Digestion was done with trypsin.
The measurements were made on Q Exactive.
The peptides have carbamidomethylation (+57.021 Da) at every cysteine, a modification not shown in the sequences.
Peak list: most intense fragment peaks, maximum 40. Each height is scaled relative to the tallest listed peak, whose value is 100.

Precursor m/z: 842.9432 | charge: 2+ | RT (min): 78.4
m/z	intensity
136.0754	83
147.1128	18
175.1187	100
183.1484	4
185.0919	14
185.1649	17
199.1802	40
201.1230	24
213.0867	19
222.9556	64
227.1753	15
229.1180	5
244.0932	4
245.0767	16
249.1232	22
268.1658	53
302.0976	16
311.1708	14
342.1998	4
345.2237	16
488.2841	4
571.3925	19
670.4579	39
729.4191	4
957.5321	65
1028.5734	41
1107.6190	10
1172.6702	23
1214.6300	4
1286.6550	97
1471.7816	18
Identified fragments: 175.12: y1, 957.53: y9, 1028.57: y10, 199.18: a2, 670.46: y6, 571.39: y5, 302.10: int DEG, 227.18: b2, 1214.63: y12, 342.20: b3, 244.09: int AGD
Match: ILDEGQ[Deamidated]AGDN[Deamidated]VGLLLR
How sure: 95%
Could also be: none
Elemental formula: C72H121N19O27; Theoretical neutral mass: 1683.8679 Da; Share of listed intensity explained: 40%; Cleavages seen: 8 of 15; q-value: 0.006; Observed mass: 1683.872 Da; Stretches of unproven order: G5-Q6, G8-N10, G12-L15